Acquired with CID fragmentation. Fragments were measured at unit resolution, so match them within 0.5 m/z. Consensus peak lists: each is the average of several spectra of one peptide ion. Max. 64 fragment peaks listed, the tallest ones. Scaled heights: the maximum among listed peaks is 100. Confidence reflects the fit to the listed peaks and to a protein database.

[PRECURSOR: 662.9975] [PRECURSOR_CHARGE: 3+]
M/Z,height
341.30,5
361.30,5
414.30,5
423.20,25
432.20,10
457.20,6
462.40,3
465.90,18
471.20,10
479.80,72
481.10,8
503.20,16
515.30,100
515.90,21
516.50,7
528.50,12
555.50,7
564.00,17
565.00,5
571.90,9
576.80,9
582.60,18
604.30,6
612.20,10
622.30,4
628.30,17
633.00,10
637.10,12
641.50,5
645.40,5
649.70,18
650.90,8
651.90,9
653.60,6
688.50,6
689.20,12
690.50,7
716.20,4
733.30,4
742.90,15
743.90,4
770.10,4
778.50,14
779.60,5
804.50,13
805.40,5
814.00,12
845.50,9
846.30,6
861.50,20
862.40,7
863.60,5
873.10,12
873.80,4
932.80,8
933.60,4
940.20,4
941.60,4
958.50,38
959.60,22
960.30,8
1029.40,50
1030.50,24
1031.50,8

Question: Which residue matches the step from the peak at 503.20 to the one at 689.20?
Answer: The residue mass of tryptophan (W) is 186.08, which matches the gap of 186.00.

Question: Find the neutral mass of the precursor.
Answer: 1985.971 Da, found by subtracting 1.00728 from the m/z and multiplying the difference by 3.

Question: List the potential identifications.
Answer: LEHTLHNLPAGDWAAGER
Est. probability: 99%

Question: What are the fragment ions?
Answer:
361.30 y3
423.20 b7^2
432.20 y4
479.80 b8^2
481.10 b4
503.20 y5
515.30 y10^2
528.50 b9^2
564.00 b10^2
571.90 y11^2
582.60 y16^3
649.70 b12^2
689.20 y6
742.90 b13^2
778.50 b14^2
804.50 y15^2 or y7
814.00 b15^2
845.50 b7
861.50 y8
862.40 y8 isotope
873.10 y16^2
958.50 b8
959.60 b8 isotope
1029.40 y10
1030.50 y10 isotope

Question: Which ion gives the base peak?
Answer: m/z 515.30 = y10^2; the last 10 residues (PAGDWAAGER), charge 2+.

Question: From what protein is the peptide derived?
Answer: Hydroxypyruvate isomerase (hyi, P30147), residues 54 to 71.

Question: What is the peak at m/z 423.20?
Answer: m/z 423.20 is identified as b7^2, representing the first 7 residues (LEHTLHN), charge 2+.